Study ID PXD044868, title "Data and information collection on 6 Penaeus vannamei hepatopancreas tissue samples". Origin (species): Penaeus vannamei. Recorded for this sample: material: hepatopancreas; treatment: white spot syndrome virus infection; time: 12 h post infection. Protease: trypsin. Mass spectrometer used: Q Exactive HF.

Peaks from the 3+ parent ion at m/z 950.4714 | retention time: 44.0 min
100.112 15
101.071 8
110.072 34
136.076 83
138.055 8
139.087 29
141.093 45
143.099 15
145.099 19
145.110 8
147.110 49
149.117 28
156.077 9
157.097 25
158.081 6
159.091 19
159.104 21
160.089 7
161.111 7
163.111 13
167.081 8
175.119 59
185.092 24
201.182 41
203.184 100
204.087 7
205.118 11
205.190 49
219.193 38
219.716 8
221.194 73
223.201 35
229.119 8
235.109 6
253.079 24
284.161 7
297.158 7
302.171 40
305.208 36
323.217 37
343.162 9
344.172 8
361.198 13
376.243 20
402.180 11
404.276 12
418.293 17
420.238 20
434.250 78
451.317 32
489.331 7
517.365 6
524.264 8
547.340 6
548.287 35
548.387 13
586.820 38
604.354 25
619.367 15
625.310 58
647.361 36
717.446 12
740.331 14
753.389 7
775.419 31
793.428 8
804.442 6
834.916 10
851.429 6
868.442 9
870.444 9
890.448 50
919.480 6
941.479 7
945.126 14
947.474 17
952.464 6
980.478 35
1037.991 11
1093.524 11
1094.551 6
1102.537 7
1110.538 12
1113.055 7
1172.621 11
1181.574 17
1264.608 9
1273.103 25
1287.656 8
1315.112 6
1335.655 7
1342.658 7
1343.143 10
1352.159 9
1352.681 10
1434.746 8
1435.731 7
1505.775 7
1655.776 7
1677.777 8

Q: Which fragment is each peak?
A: y1 +R (175.119), y2 +W (361.198), y3 +Y (524.264), y4 +T (625.310), y5 +D (740.331), y6 +K(itraq8) (1172.621), y6^2 (586.820), y7 +D (1287.656), y8 +F (1434.746), y9 +A (1505.775), y9^2 (753.389), y10^2 +Y (834.916), y11^2 +A (870.444), y13^2 +GY (980.478), y14^2 +D (1037.991), b1 +(itraq8)-E (434.250), b3 +NV (647.361), b4 +Q (775.419), b5 +D (890.448), b6 +G (947.474), b7 +Y (1110.538), b8 +A (1181.574), b12 (1677.777), b14^2 +K(itraq8)D (1113.055), y2-17 (344.172), b7-17 (1093.524), a3 (619.367), a6 (919.480), int(VQD) (343.162), imm(Q) (101.071), imm(Y) (136.076), imm(W) (159.091)

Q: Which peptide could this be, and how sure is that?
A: (itraq8)-ENVQDGYAYAFDK(itraq8)DTYWR - 99%

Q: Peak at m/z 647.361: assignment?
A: The peak at m/z 647.361 is the ion b3, which here means the first 3 residues (ENV), charge 1+.

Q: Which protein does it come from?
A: Metalloendopeptidase (C7M84_020532, A0A3R7QAF3), residues 177 to 194.

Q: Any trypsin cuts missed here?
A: 1 (after K13).

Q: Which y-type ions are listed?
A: y1, y2, y3, y4, y5, y6, y7, y8, y9, y10, y11, y13 and y14.